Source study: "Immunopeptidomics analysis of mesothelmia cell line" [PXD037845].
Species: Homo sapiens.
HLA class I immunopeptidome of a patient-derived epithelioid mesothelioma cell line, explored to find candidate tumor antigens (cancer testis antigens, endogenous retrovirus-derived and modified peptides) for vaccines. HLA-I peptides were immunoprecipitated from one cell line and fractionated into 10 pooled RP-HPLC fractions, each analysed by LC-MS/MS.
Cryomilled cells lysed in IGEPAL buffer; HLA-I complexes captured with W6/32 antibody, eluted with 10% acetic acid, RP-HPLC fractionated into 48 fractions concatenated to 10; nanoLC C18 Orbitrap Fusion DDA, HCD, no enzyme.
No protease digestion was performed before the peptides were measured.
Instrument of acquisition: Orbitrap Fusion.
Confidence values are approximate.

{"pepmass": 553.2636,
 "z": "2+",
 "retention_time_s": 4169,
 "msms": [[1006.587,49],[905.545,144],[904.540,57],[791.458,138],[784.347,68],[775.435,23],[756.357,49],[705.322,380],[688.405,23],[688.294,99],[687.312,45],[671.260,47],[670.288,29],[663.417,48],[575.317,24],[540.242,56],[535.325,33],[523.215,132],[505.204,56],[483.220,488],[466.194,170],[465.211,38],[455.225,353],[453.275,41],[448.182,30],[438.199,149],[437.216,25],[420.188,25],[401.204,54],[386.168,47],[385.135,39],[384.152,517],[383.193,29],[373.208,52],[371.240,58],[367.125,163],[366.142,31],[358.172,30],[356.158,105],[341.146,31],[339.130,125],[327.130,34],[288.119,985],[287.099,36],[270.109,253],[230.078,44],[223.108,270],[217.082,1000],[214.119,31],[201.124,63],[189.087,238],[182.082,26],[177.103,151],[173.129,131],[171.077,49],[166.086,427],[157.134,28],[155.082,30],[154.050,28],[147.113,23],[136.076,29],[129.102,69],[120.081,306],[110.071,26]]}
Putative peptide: SEALPGDNVGF (secure)
Formula: C48H72N12O18
Precursor error: +3.5 ppm
Intensity explained: 66%
Neutral mass: 1104.513 Da
Residues the ladder does not order: S1-E2, P5-N8
Ion assignments: imm F = 120.081 | int(PG) = 155.082 | y_1 = 166.086 | a_2 = 189.087 | int(NV) = 214.119 | b_2 = 217.082 | y_2 = 223.108 | int(DN) = 230.078 | b_3-18 = 270.109 | int(GDN) = 287.099 | b_3 = 288.119 | a_4 = 373.208 | b_4-18 = 383.193 | int(PGDN) = 384.152 | int(GDNV) = 386.168 | b_4 = 401.204 | int(PGDNV) = 483.220 | int(PGDNVG) = 540.242 | y_7-18 = 687.312 | y_7-17 = 688.294 | y_7 = 705.322 | a_8 = 756.357 | b_8 = 784.347